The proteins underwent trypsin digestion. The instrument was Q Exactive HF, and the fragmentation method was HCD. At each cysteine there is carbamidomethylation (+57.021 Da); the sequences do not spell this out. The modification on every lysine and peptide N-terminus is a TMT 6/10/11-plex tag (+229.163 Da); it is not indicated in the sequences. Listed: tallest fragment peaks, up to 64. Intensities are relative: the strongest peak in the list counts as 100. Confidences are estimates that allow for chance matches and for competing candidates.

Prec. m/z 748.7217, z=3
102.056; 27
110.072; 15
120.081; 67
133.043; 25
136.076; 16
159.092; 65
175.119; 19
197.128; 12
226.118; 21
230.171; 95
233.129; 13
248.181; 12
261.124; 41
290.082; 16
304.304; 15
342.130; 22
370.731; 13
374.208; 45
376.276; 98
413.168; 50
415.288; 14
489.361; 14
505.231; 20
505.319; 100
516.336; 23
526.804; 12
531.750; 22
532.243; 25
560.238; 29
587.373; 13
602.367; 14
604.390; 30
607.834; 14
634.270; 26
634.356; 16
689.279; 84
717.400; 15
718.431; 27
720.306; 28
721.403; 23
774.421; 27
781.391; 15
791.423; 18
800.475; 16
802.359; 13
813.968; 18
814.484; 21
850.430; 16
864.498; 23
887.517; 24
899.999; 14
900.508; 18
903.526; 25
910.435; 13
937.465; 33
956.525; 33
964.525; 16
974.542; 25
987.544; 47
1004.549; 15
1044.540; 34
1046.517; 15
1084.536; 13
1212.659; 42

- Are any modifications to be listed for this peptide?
  Modifications to report: none.

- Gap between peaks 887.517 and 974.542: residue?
  Gap: 87.025 | Match: serine (S) | Residue mass: 87.032

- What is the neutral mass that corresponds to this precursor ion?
  2243.143 Da, i.e. (m/z − 1.00728) × 3.

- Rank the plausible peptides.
  SLAESGLSWFSESEEK (high, 99%)

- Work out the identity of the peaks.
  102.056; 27 Imm-E
110.072; 15 ?
120.081; 67 Imm-F
133.043; 25 ?
136.076; 16 ?
159.092; 65 Imm-W
175.119; 19 ?
197.128; 12 ?
226.118; 21 ?
230.171; 95 cleaved tag
233.129; 13 ?
248.181; 12 ?
261.124; 41 ?
290.082; 16 ?
304.304; 15 ?
342.130; 22 ?
370.731; 13 ?
374.208; 45 ?
376.276; 98 y1
413.168; 50 ?
415.288; 14 ?
489.361; 14 ?
505.231; 20 ?
505.319; 100 y2
516.336; 23 ?
526.804; 12 ?
531.750; 22 ?
532.243; 25 ?
560.238; 29 ?
587.373; 13 ?
602.367; 14 ?
604.390; 30 ?
607.834; 14 ?
634.270; 26 ?
634.356; 16 y3
689.279; 84 ?
717.400; 15 b5
718.431; 27 ?
720.306; 28 ?
721.403; 23 y4
774.421; 27 b6
781.391; 15 ?
791.423; 18 ?
800.475; 16 ?
802.359; 13 ?
813.968; 18 ?
814.484; 21 ?
850.430; 16 y5
864.498; 23 ?
887.517; 24 b7
899.999; 14 ?
900.508; 18 ?
903.526; 25 ?
910.435; 13 ?
937.465; 33 y6
956.525; 33 b8-H2O
964.525; 16 ?
974.542; 25 b8
987.544; 47 ?
1004.549; 15 ?
1044.540; 34 ?
1046.517; 15 ?
1084.536; 13 y7
1212.659; 42 ?